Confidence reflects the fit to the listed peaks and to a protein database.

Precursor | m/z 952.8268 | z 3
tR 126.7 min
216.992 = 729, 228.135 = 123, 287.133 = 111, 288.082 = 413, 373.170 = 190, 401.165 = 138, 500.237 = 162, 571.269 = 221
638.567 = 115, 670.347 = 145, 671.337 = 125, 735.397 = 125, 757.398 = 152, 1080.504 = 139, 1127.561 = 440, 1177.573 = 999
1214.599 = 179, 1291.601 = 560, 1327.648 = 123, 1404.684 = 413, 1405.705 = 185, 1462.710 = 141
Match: N(deam)GDIVAVNGITGQVIINPTEDQIAEFK [85%]; something unlisted [15%]
Mods: deamidation on N1
Formula: C125H202N32O44
Calculated monoisotopic mass: 2855.4553 Da
Share of listed intensity explained: 63%
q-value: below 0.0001
Organism: Streptococcus mutans
Observed mass: 2855.459 Da
Order not shown by the fragments: N1-D3, N8-I15, T19-D21, Q22-K27
Marked peaks:
* 1177.573 = y10
* 1291.601 = y11
* 288.082 = b3
* 1404.684 = y12
* 571.269 = b6
* 373.170 = a4
* 500.237 = b5
* 670.347 = b7
* 1080.504 = y9
* 401.165 = b4
* 735.397 = y6
* 228.135 = QV internal
* 287.133 = TGQ internal

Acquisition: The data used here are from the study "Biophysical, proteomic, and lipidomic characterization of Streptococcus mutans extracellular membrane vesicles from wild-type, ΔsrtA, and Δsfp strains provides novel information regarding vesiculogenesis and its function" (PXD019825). This one is from Streptococcus mutans serotype C. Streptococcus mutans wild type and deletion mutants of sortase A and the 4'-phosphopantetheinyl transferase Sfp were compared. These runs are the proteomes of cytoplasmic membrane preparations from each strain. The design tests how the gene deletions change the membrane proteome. Experimental condition: material: cytoplasmic membrane; medium: Terleckyj defined medium; genotype: sfp deletion. Proteins were subjected to digestion with trypsin. Measured on Q Exactive HF.